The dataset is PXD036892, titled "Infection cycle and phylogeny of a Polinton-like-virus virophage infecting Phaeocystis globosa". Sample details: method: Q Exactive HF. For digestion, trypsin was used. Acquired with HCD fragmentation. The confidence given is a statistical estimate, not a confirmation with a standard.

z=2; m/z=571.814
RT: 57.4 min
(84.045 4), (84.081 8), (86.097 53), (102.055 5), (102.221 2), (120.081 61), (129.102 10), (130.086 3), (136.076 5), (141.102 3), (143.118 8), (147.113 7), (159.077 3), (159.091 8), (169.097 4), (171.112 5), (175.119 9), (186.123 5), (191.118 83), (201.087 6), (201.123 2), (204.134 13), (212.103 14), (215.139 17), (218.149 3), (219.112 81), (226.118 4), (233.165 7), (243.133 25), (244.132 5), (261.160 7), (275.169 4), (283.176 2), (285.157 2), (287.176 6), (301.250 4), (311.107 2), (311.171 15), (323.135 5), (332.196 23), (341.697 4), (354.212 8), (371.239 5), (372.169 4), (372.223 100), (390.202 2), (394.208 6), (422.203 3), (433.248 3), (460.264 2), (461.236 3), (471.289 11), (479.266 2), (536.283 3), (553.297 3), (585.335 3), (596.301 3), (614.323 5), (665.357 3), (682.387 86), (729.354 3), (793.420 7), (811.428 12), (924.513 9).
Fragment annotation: y1 (147.113), y2 (204.134), y3 (275.169), y4 (372.223), y5 (471.289), y6 (585.335), y7 (682.387), y7++ (341.697), y8 (811.428), y9 (924.513), b2 (219.112), b3 (332.196), b4 (461.236), y1-H2O (129.102), y1-NH3 (130.086), y2-H2O (186.123), y4-H2O (354.212), y7-NH3 (665.357), y8-H2O (793.420), a2 (191.118), internal PA-CO (141.102), internal PA (169.097), internal PN (212.103), internal LE-CO (215.139), internal PAG (226.118), internal FL-CO (233.165), internal LE (243.133), internal FL (261.160), internal PNV (311.171), internal FLE (390.202), internal PNVPAG (536.283), imm. E-H2O (84.045), imm. K-NH3 (84.081), imm. L/I (86.097), imm. E (102.055), imm. F (120.081)
ID: AFLEPNVPAGK - 99%
Modified residues: none; Elemental formula: C53H83N13O15; Monoisotopic mass: 1141.6132 Da; Matched intensity: 86%; Backbone bonds with an ion: 9 of 10; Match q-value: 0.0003; Protein: Nucleolar protein 56 (PANT1444_LOCUS14298, A0A7S0EYM4); Residues: 87-97